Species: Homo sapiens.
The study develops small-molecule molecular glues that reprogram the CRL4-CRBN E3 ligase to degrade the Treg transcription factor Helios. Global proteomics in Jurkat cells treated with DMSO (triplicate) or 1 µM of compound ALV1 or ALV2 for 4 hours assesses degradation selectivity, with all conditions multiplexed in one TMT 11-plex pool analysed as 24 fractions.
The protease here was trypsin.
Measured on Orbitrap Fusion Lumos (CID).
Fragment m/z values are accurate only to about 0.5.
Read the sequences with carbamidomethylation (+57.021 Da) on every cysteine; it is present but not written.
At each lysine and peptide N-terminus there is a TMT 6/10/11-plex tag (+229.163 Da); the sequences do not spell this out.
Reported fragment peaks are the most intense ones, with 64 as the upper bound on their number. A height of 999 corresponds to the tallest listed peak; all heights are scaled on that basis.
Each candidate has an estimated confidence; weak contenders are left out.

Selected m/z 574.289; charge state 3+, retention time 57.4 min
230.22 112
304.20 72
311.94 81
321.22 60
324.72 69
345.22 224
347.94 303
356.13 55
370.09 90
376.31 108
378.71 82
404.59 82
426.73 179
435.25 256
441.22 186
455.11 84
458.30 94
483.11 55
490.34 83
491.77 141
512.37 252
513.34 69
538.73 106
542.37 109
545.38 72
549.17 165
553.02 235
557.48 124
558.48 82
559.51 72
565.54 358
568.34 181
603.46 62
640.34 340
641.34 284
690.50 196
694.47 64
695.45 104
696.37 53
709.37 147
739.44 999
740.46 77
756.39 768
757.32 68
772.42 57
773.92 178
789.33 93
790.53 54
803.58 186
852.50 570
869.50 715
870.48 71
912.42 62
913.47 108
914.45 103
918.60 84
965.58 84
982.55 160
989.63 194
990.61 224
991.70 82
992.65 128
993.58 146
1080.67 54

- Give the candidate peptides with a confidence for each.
  YSCVILDEAHER 99%

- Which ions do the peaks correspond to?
  304.20 is y2; 378.71 is y6++; 435.25 is y7++; 441.22 is y3; 491.77 is y8++; 512.37 is y4; 513.34 is y4 13C; 568.34 is prec-H2O+++; 640.34 is b3; 709.37 is b10++; 739.44 is b4; 740.46 is b4 13C; 756.39 is y6; 757.32 is y6 13C; 773.92 is b11++; 852.50 is b5; 869.50 is y7; 870.48 is y7 13C; 965.58 is b6; 982.55 is y8; 1080.67 is b7

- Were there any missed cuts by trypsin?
  The peptide contains none.